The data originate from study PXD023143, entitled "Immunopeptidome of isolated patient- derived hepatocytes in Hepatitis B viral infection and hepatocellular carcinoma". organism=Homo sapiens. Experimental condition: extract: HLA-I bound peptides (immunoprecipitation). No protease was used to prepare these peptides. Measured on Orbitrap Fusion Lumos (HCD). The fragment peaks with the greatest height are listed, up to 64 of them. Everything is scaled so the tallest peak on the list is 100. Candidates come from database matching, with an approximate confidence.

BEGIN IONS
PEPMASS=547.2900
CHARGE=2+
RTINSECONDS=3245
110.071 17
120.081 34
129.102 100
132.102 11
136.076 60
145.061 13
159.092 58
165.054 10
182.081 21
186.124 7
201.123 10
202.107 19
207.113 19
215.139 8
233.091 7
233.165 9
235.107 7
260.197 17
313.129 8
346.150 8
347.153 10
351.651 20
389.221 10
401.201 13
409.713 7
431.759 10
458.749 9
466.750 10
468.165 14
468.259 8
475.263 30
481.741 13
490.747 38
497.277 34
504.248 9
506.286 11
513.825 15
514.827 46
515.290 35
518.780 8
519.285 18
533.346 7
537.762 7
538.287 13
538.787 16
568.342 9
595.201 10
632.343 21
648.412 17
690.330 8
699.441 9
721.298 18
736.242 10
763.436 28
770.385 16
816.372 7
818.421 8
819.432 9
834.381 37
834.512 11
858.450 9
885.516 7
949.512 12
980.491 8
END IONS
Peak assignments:
132.102  y(1)
260.197  y(2)
648.412  y(5)
763.436  y(6)
949.512  y(7)
475.263  y(7) 2+
518.780  y(8) 2+
145.061  b(2)
721.298  b(6)
834.381  b(7)
481.741  b(8) 2+
699.441  y(6)-CH4SO
885.516  y(7)-CH4SO
466.750  y(7)-NH3 2+
313.129  b(3)-H2O
770.385  b(7)-CH4SO
816.372  b(7)-H2O
515.290  p-CH4SO 2+
538.287  p-H2O 2+
389.221  int KM(ox)L
504.248  int DKM(ox)L
159.092  W immonium
538.787  p-H2O 2+ iso1
Candidates: {"GSWDKM(ox)LKI": "near certain"}
Mods: oxidation on M6
Formula: C49H80N12O14S
Share of listed intensity explained: 36%
Cleavages seen: 7 of 8
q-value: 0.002
Protein: Ribosome biogenesis protein WDR12 (WDR12, Q9GZL7)
Measured neutral mass: 1092.565 Da